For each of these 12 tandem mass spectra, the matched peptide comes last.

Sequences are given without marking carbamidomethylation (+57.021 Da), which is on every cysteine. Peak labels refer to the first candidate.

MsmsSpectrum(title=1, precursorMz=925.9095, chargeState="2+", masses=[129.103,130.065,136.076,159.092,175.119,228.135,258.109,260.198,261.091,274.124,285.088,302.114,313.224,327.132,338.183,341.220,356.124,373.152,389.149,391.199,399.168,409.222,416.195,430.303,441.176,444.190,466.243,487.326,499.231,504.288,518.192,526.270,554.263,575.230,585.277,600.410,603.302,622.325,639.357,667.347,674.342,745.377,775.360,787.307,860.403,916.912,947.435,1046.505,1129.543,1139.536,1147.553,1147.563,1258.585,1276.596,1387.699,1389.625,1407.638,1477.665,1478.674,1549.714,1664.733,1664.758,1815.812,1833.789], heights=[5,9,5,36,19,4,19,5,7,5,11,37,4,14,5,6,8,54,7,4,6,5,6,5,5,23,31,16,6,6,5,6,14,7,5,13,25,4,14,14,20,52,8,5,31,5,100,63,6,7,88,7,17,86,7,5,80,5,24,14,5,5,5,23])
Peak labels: 175.12 is y1+ +R; 338.18 is y2+ +Y; 409.22 is y3+ +A; 466.24 is y4+ +G; 603.30 is y5+ +H; 674.34 is y6+ +A; 745.38 is y7+ +A; 860.40 is y8+ +D; 947.44 is y9+ +S; 1046.51 is y10+ +V; 1147.55 is y11+ +T; 1276.60 is y12+ +E; 1407.64 is y13+ +M; 1478.67 is y14+ +A; 1549.71 is y15+ +A; 775.36 is y15++; 1664.73 is y16+ +D; 302.11 is b2+ +WD; 373.15 is b3+ +A; 444.19 is b4+ +A; 575.23 is b5+ +M; 1129.54 is y11-H2O+; 1258.59 is y12-H2O+; 1389.63 is y13-H2O+; 787.31 is b7-H2O+; 416.20 is a4+; 916.91 is precursor-H2O++; 258.11 is DAA internal; 261.09 is ME internal; 274.12 is AAM internal; 389.15 is DAAM internal; 136.08 is imm Y; 159.09 is imm W
Suggested sequence: WDAAMETVSDAAHGAYR 99%
Calculated mass: 1849.8053 Da
Share of listed intensity explained: 78%
Precursor neutral mass: 1849.804 Da
Stretches of unproven order: none

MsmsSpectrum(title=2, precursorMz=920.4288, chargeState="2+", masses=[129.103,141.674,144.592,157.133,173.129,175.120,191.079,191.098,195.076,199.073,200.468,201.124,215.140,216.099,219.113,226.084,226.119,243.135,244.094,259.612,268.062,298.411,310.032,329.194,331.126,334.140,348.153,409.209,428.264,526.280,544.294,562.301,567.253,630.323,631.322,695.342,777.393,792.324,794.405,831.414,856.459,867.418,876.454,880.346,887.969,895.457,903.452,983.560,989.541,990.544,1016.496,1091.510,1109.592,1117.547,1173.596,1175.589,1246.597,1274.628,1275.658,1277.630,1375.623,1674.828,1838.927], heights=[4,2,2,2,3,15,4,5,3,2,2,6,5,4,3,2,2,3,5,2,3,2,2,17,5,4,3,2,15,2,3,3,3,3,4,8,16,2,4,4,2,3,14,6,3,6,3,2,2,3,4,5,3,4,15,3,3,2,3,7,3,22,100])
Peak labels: 175.12 is y1+ +R; 526.28 is y4+ +DVH; 831.41 is y7+ +AAY; 1016.50 is y9+ +GQ; 1117.55 is y10+ +T; 1246.60 is y11+ +E; 1375.62 is y12+ +E; 334.14 is b3-H2O+
Suggested sequence: TYSLEETGQAAYDVHR 90%
Calculated mass: 1838.8435 Da
Share of listed intensity explained: 10%
Precursor neutral mass: 1838.843 Da
Stretches of unproven order: T1-L4, G8-Q9, A10-Y12, D13-H15

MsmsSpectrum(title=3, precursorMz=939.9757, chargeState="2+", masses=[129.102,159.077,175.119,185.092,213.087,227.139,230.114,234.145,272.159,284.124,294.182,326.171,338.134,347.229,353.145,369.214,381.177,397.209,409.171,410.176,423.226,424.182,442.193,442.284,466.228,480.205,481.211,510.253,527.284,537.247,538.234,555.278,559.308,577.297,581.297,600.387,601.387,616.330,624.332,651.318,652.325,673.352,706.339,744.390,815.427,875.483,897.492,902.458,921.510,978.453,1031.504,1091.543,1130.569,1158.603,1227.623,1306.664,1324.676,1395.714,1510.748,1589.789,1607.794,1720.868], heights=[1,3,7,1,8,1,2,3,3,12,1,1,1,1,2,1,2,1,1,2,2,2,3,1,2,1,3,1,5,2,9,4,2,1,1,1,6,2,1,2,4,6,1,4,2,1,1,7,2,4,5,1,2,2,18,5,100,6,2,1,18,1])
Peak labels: 234.15 is y2+ +SK; 347.23 is y3+ +L; 559.31 is y5+ +PD; 616.33 is y6+ +G; 673.35 is y7+ +G; 744.39 is y8+ +A; 815.43 is y9+ +A; 902.46 is y10+ +S; 1031.50 is y11+ +E; 1130.57 is y12+ +V; 1227.62 is y13+ +P; 1324.68 is y14+ +P; 1395.71 is y15+ +A; 1510.75 is y16+ +D; 1607.79 is y17+ +P; 1720.87 is y18+ +L; 159.08 is b2+ +SA; 272.16 is b3+ +L; 369.21 is b4+ +P; 555.28 is b6+ +DA; 652.33 is b7+ +P; 129.10 is y1-H2O+; 1306.66 is y14-H2O+; 1589.79 is y17-H2O+; 466.23 is b5-H2O+; 527.28 is a6+; 624.33 is a7+; 185.09 is PD-CO internal; 213.09 is PD internal; 230.11 is SAA internal; 284.12 is PDA internal; 294.18 is PPV internal; 326.17 is LPD internal; 381.18 is PDAP internal; 397.21 is ALPD internal; 423.23 is PPVE internal; 510.25 is PPVES internal; 577.30 is PDAPPV internal; 581.30 is PPVESA internal
Suggested sequence: SALPDAPPVESAAGGPDLSK 99%
Calculated mass: 1877.9371 Da
Share of listed intensity explained: 81%
Precursor neutral mass: 1877.937 Da
Stretches of unproven order: S1-A2, P16-D17, S19-K20

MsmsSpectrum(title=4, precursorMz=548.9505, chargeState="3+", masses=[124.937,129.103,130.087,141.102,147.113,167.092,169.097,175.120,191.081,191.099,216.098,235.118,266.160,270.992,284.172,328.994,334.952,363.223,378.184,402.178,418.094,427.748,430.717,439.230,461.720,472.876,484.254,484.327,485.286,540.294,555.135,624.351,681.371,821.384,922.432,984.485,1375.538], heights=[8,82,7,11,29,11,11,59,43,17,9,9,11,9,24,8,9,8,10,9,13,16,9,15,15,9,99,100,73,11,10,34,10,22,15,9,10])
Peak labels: 147.11 is y1+ +K; 378.18 is y3+ +CA; 821.38 is y7+; 922.43 is y8+ +T; 461.72 is y8++; 624.35 is b7+; 129.10 is y1-H2O+; 130.09 is y1-NH3+; 439.23 is b5-NH3+
Suggested sequence: KQGAAPAVTAEKDCAK 90%
Calculated mass: 1643.8301 Da
Share of listed intensity explained: 27%
Precursor neutral mass: 1643.830 Da
Stretches of unproven order: K1-A7, A10-D13, C14-A15

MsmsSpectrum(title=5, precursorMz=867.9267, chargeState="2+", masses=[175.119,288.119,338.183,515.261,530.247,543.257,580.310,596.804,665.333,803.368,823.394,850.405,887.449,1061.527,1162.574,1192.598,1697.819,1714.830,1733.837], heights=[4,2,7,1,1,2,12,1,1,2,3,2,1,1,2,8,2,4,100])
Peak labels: 175.12 is y1+ +R; 887.45 is y8+; 1192.60 is y11+ +PAH; 596.80 is y11++; 665.33 is y12++ +H; 543.26 is b4+; 515.26 is a4+
Suggested sequence: YIEHPAHQAAAGQWR 90%
Calculated mass: 1733.8386 Da
Share of listed intensity explained: 12%
Precursor neutral mass: 1733.839 Da
Stretches of unproven order: Y1-E3, P5-H7, Q8-W14

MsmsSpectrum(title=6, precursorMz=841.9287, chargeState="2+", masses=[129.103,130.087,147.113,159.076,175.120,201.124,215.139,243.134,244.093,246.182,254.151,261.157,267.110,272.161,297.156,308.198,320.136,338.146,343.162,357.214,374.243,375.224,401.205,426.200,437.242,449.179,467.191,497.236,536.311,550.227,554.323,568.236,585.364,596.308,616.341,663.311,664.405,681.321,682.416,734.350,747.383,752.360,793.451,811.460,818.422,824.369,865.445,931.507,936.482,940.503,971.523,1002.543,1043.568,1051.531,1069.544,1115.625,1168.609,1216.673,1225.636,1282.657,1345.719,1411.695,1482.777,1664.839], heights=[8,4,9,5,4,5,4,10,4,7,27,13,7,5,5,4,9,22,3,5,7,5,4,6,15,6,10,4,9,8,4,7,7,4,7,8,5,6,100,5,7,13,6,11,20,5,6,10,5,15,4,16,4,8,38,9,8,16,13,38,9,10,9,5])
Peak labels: 147.11 is y1+ +K; 261.16 is y3+ +GG; 374.24 is y4+ +L; 616.34 is y6+ +NQ; 747.38 is y7+ +M; 818.42 is y8+ +A; 931.51 is y9+ +I; 1002.54 is y10+ +A; 1115.63 is y11+ +L; 1216.67 is y12+ +T; 1345.72 is y13+ +E; 1482.78 is y14+ +H; 338.15 is b3+ +EAH; 467.19 is b4+ +E; 568.24 is b5+ +T; 681.32 is b6+ +L; 752.36 is b7+ +A; 865.45 is b8+ +I; 936.48 is b9+ +A; 129.10 is y1-H2O+; 130.09 is y1-NH3+; 357.21 is y4-NH3+; 401.21 is y8-NH3++; 320.14 is b3-H2O+; 449.18 is b4-H2O+; 550.23 is b5-H2O+; 663.31 is b6-H2O+; 734.35 is b7-H2O+
Suggested sequence: EAHETLAIAMNQLGGK 99%
Calculated mass: 1681.8458 Da
Share of listed intensity explained: 39%
Precursor neutral mass: 1681.843 Da
Stretches of unproven order: E1-A2, N11-Q12

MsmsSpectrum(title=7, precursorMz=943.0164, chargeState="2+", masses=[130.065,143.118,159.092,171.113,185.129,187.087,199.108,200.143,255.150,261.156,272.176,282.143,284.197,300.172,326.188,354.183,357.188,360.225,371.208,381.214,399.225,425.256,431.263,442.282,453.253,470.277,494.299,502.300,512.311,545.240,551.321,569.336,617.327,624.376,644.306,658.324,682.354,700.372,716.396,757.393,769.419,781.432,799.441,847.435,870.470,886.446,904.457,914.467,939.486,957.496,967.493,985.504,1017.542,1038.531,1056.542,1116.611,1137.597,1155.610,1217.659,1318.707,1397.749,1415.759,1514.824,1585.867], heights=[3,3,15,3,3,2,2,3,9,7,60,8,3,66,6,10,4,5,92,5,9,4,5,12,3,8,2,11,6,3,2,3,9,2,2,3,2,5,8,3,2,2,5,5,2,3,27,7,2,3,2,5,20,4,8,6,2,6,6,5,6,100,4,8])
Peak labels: 261.16 is y3+ +GGK; 360.23 is y4+ +V; 431.26 is y5+ +A; 502.30 is y6+ +A; 617.33 is y7+ +D; 716.40 is y8+ +V; 847.44 is y9+ +M; 904.46 is y10+ +G; 1017.54 is y11+ +L; 1116.61 is y12+ +V; 1217.66 is y13+ +T; 1318.71 is y14+ +T; 1415.76 is y15+ +P; 1514.82 is y16+ +V; 1585.87 is y17+ +A; 300.17 is b2+ +WI; 371.21 is b3+ +A; 470.28 is b4+ +V; 769.42 is b7+ +PTT; 886.45 is y10-H2O+; 1397.75 is y15-H2O+; 272.18 is a2+; 442.28 is a4+; 143.12 is AV-CO internal; 171.11 is AV internal; 185.13 is IA internal; 199.11 is PT internal; 284.20 is IAV internal; 399.23 is VPTT internal; 512.31 is PTTVL internal; 159.09 is imm W
Suggested sequence: WIAVPTTVLGMVDAAVGGK 99%
Calculated mass: 1884.0179 Da
Share of listed intensity explained: 80%
Precursor neutral mass: 1884.018 Da
Stretches of unproven order: W1-I2, G17-K19

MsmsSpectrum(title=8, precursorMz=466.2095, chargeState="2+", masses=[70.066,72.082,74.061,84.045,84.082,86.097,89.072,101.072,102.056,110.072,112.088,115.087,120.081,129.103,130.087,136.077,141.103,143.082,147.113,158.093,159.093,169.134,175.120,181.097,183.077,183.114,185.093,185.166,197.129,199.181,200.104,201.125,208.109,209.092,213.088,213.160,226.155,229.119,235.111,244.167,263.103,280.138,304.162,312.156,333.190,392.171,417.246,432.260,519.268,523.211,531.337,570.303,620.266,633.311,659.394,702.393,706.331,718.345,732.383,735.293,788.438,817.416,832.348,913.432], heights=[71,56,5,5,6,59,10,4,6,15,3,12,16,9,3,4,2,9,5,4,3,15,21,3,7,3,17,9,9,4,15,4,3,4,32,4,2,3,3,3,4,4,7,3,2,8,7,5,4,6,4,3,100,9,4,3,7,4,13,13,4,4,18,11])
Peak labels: 175.12 is y1+ +R; 392.17 is y3+ +GC; 523.21 is y4+ +M; 620.27 is y5+ +P; 735.29 is y6+ +D; 832.35 is y7+ +P; 197.13 is b2+ +VP; 312.16 is b3+ +D; 158.09 is y1-NH3+; 169.13 is a2+; 185.09 is PD-CO internal; 213.09 is PD internal; 70.07 is imm P; 72.08 is imm V; 112.09 is imm R-NH3
Suggested sequence: VPDPMGCR 99%
Calculated mass: 930.4052 Da
Share of listed intensity explained: 53%
Precursor neutral mass: 930.404 Da
Stretches of unproven order: G6-C7

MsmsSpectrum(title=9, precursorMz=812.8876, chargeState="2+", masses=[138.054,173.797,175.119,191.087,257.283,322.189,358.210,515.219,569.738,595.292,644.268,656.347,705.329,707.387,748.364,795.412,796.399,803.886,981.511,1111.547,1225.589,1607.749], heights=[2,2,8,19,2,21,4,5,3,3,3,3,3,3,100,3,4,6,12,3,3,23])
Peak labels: 175.12 is y1+ +R; 656.35 is y7+; 981.51 is y10+ +PVE; 1225.59 is y12+ +DE; 515.22 is b4+; 644.27 is b5+ +E; 803.89 is precursor-H2O++
Suggested sequence: NERDEPVEAAGNAPR 90%
Calculated mass: 1623.7601 Da
Share of listed intensity explained: 17%
Precursor neutral mass: 1623.761 Da
Stretches of unproven order: N1-R3, P6-E8, A9-P14

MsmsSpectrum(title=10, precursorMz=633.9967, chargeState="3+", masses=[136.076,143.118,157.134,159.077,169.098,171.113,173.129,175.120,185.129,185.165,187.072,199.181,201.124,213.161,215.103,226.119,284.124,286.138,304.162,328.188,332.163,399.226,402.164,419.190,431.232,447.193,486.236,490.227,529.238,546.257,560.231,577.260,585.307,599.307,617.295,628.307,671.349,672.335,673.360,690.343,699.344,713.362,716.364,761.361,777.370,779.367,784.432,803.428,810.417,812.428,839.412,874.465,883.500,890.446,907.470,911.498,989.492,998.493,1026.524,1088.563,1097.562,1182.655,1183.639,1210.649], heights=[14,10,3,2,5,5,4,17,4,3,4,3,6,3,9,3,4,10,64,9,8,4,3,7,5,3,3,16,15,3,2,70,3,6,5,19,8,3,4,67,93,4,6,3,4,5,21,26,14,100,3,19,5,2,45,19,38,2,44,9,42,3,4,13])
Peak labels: 175.12 is y1+ +R; 304.16 is y2+ +E; 419.19 is y3+ +D; 490.23 is y4+ +A; 577.26 is y5+ +S; 690.34 is y6+ +L; 803.43 is y7+ +L; 874.47 is y8+ +A; 989.49 is y9+ +D; 1088.56 is y10+ +V; 529.24 is b5+; 628.31 is b6+ +V; 699.34 is b7+ +A; 812.43 is b8+ +L; 911.50 is b9+ +V; 1026.52 is b10+ +D; 1097.56 is b11+ +A; 1210.65 is b12+ +L; 402.16 is y3-NH3+; 560.23 is y5-NH3+; 672.34 is y6-H2O+; 1183.64 is y11-H2O+; 671.35 is a7+; 784.43 is a8+; 883.50 is a9+; 1182.66 is a12+; 143.12 is VA-CO internal; 157.13 is AL-CO internal; 159.08 is SA internal; 171.11 is VA internal; 173.13 is LS-CO internal; 185.13 is AL internal; 185.17 is LV-CO internal; 187.07 is GE internal; 201.12 is LS internal; 213.16 is LV internal; 215.10 is DV internal; 286.14 is DVA internal; 328.19 is LVD internal; 399.23 is DVAL internal
Suggested sequence: ARGEDVALVDALLSADER 99%
Calculated mass: 1898.9698 Da
Share of listed intensity explained: 84%
Precursor neutral mass: 1898.968 Da
Stretches of unproven order: A1-D5

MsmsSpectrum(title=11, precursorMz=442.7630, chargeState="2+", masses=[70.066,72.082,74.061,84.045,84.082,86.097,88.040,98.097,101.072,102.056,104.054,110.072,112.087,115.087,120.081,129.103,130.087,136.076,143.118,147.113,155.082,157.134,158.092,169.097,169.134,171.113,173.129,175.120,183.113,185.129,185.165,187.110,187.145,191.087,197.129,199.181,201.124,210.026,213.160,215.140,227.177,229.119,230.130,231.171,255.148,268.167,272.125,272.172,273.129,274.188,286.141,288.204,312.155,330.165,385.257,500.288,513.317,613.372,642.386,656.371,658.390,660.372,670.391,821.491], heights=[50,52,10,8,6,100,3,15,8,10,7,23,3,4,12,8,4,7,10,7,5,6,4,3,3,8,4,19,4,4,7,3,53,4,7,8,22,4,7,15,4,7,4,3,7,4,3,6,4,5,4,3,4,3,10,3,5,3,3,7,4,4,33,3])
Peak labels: 175.12 is y1+ +R; 272.17 is y2+ +P; 385.26 is y3+ +L; 500.29 is y4+ +D; 613.37 is y5+ +I; 670.39 is y6+ +G; 215.14 is b2+ +TI; 158.09 is y1-NH3+; 255.15 is y2-NH3+; 197.13 is b2-H2O+; 74.06 is a1+; 187.15 is a2+; 143.12 is IG-CO internal; 171.11 is IG internal; 201.12 is ID-CO internal; 229.12 is ID internal; 286.14 is GID internal; 70.07 is imm P; 86.10 is imm L/I; 88.04 is imm D; 112.09 is imm R-NH3
Suggested sequence: TIGIDLPR 99%
Calculated mass: 883.5127 Da
Share of listed intensity explained: 56%
Precursor neutral mass: 883.511 Da
Stretches of unproven order: T1-I2

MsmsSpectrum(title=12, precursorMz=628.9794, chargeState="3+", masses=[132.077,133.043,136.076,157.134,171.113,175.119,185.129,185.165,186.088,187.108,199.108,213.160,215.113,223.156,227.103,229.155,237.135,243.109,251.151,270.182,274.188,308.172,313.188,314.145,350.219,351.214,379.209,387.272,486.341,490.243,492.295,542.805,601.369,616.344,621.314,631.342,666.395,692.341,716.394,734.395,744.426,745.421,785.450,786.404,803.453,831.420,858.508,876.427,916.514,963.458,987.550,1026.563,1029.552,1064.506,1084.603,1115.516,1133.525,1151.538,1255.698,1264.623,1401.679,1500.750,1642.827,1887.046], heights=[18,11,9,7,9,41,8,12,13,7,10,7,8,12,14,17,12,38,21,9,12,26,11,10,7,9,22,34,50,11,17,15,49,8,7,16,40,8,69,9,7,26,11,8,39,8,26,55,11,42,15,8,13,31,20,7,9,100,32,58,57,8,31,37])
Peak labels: 175.12 is y1+ +R; 274.19 is y2+ +V; 387.27 is y3+ +L; 486.34 is y4+ +V; 601.37 is y5+ +D; 716.39 is y6+ +D; 876.43 is y7+ +C; 963.46 is y8+ +S; 1064.51 is y9+ +T; 1151.54 is y10+ +S; 1264.62 is y11+ +L; 1401.68 is y12+ +H; 1500.75 is y13+ +V; 786.40 is y14++ +A; 1642.83 is y15+ +A; 243.11 is b3+ +GGQ; 314.15 is b4+ +A; 621.31 is b7+ +AVH; 734.40 is b8+ +L; 1133.53 is y10-H2O+; 692.34 is y12-H2O++; 215.11 is a3+; 171.11 is AV internal; 185.17 is VL-CO internal; 186.09 is GQ internal; 213.16 is VL internal; 223.16 is HL-CO internal; 237.14 is VH internal; 251.15 is HL internal; 308.17 is AVH internal; 350.22 is VHL internal; 379.21 is AAVH internal; 133.04 is imm C(cam)
Suggested sequence: GGQAAVHLSTSCDDVLVR 99%
Calculated mass: 1883.9160 Da
Share of listed intensity explained: 64%
Precursor neutral mass: 1883.916 Da
Stretches of unproven order: G1-Q3

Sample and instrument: Organism(s): Streptomyces rimosus subsp. rimosus. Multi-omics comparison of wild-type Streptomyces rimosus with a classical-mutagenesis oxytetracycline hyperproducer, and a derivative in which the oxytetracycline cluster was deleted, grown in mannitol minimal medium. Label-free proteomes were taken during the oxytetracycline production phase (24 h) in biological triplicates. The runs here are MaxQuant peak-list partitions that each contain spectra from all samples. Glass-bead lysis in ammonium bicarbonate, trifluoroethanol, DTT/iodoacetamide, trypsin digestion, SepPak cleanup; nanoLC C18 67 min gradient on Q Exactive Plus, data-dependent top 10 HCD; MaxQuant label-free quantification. The proteins were cleaved with trypsin. The software merged each recognised isotope cluster into one peak at charge 1.